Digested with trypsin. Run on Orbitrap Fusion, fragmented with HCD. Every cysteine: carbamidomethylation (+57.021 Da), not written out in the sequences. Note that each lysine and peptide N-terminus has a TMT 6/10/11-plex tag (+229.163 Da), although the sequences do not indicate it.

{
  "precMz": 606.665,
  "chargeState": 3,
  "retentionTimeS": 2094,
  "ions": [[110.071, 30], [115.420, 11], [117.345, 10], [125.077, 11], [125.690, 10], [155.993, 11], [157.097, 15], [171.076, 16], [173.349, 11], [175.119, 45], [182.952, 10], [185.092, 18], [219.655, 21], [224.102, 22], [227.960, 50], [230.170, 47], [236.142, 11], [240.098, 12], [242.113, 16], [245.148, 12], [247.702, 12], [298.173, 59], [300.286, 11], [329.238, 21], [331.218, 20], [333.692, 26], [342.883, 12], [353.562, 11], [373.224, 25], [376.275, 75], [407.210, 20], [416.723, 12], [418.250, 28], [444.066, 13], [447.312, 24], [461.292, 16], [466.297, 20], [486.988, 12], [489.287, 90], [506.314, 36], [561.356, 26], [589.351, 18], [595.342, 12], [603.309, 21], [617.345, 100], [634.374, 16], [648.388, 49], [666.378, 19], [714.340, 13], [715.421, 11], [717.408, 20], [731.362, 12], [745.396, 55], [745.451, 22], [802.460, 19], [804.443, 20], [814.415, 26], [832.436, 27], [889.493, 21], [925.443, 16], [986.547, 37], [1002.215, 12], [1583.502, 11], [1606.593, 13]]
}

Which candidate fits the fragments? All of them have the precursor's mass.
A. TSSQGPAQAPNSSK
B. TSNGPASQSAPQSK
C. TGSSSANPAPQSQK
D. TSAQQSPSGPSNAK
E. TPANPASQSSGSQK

Answer: D

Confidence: firm, 99%
Ions assigned: 157.097 -> internal SP-CO, 185.092 -> internal SP, 224.102 -> internal PSG-H2O, 230.170 -> cleaved tag, 242.113 -> internal PSG, 331.218 -> b1, 373.224 -> y5++, 376.275 -> y1, 418.250 -> b2, 447.312 -> y2, 461.292 -> a3, 489.287 -> b3, 561.356 -> y3, 589.351 -> a4, 617.345 -> b4, 648.388 -> y4, 802.460 -> y6, 804.443 -> a6, 832.436 -> b6, 889.493 -> y7, 986.547 -> y8